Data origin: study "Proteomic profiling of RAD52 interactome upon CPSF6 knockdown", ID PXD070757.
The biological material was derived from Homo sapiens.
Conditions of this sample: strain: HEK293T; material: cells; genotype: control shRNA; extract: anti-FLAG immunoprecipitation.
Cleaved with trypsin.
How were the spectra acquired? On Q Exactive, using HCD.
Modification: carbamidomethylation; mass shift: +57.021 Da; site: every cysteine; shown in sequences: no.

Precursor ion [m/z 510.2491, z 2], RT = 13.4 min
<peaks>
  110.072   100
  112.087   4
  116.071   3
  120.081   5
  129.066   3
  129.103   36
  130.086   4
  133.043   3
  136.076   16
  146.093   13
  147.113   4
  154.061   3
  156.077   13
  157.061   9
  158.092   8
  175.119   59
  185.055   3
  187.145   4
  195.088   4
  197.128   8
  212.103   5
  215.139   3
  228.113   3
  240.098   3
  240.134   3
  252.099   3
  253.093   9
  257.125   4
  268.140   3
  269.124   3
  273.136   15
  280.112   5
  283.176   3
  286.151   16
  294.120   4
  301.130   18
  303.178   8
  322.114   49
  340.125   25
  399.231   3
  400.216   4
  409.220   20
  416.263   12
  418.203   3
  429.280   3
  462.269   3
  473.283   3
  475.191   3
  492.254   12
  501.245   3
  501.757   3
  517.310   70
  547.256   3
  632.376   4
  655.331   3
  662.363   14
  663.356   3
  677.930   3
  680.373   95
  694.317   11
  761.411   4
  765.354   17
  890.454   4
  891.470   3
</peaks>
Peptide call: SDHYTIQR
P(correct): 99%
Could also be: none found
Mods: none
Formula: C43H66N14O15
Monoisotopic mass: 1018.4832 Da
Precursor mass error: +0.4 ppm
Intensity explained: 72%
Bonds covered: 6 of 7
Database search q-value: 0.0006
Protein: Palladin (PALLD, Q8WX93)
Taxon: Homo sapiens
Measured neutral mass: 1018.484 Da
Ions assigned:
110.072: immonium H
112.087: immonium R-NH3
136.076: immonium Y
158.092: y1-NH3
175.119: y1
185.055: b2-H2O
187.145: internal TI-CO
197.128: internal TI-H2O
215.139: internal TI
252.099: b4++
253.093: internal DH
273.136: internal HY-CO
286.151: y2-NH3
301.130: internal HY
303.178: y2
322.114: b3-H2O
340.125: b3
399.231: y3-NH3
400.216: y6-H2O++
409.220: y6++
416.263: y3
501.245: precursor-H2O++
517.310: y4
662.363: y5-H2O
680.373: y5